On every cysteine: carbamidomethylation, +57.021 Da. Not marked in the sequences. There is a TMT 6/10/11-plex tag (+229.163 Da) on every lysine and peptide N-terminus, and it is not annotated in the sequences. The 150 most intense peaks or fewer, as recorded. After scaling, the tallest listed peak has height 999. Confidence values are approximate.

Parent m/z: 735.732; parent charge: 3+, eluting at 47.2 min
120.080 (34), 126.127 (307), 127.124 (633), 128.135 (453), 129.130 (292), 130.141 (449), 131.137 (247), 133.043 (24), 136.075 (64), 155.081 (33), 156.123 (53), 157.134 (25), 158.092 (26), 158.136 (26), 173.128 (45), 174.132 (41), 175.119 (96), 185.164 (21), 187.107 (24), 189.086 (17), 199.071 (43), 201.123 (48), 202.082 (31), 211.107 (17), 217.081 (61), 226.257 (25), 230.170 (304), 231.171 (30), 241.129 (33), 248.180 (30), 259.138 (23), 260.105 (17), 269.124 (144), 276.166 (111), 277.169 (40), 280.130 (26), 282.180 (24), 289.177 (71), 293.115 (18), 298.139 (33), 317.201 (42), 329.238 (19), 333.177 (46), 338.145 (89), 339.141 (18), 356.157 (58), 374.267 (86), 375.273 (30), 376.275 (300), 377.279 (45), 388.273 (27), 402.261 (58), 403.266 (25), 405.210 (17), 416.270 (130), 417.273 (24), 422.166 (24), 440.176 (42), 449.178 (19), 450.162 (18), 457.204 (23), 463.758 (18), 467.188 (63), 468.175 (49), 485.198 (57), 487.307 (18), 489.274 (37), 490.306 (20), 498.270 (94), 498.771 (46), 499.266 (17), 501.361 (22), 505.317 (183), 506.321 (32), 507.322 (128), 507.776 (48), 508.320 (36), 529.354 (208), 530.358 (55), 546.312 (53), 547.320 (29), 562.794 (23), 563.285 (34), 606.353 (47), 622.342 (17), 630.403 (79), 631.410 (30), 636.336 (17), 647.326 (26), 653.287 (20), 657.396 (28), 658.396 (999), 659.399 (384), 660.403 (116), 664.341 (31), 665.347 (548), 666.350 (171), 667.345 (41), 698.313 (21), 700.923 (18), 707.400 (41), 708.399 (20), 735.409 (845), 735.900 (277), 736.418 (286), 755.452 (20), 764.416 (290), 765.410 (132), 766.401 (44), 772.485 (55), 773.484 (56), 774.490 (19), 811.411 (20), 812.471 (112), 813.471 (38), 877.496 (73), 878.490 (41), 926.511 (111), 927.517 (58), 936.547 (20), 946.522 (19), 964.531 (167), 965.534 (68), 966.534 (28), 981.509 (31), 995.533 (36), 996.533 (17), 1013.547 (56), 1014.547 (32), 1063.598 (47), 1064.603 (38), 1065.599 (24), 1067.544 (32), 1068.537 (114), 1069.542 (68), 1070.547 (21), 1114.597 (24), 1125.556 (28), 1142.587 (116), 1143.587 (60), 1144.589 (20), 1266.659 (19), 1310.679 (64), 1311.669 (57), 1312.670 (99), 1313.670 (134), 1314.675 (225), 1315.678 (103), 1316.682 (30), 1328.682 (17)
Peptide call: SVLEPGNSEVSLVCEK [almost certain]
Mods: only the fixed ones | Monoisotopic mass: 2204.1764 Da | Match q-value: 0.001 | Source protein: RNA-binding protein RO60 (RO60, P10155) | Protein positions: 292-307 | Species: Homo sapiens | Stretches of unproven order: none
Labelled peaks:
reporter	126.127
reporter	127.124
reporter	128.135
reporter	129.130
reporter	130.141
reporter	131.137
immonium C(cam)	133.043
internal PG	155.081
internal SL-CO	173.128
internal VS	187.107
internal SE-CO	189.086
internal SE-H2O	199.071
internal SL	201.123
internal NS	202.082
internal SE	217.081
intact tag	230.170
intact tag isotope	231.171
internal VC	260.105
internal PGN	269.124
b1	317.201
y3²⁺	333.177
internal PGNS	356.157
y1	376.275
y1 isotope	377.279
a2	388.273
b2	416.270
b2 isotope	417.273
internal PGNSE	485.198
y2-H2O	487.307
a3	501.361
y2	505.317
y2 isotope	506.321
b3	529.354
b3 isotope	530.358
a4	630.403
a4 isotope	631.410
b4	658.396
b4 isotope	659.399
b4 2nd isotope	660.403
y3	665.347
y3 isotope	666.350
b5	755.452
y4	764.416
b6	812.471
b6 isotope	813.471
y5	877.496
b7	926.511
b7 isotope	927.517
y6-H2O	946.522
y6	964.531
y6 isotope	965.534
y6 2nd isotope	966.534
b8-H2O	995.533
b8-H2O isotope	996.533
b8	1013.547
b8 isotope	1014.547
y7	1063.598
y7 isotope	1064.603
y7 2nd isotope	1065.599
a9	1114.597
b9-NH3	1125.556
b9	1142.587
b9 isotope	1143.587
b9 2nd isotope	1144.589
b11-H2O	1310.679
b11	1328.682

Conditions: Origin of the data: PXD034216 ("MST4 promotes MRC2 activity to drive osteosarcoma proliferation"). Species of origin: Homo sapiens. Conditions of this sample: strain: SaOS-2; material: osteosarcoma cells; tmt mix: MST4 overexpression and empty vector control, three replicates each. The digest was prepared with trypsin. Peptides were fragmented with HCD and the spectra were recorded on Orbitrap Fusion.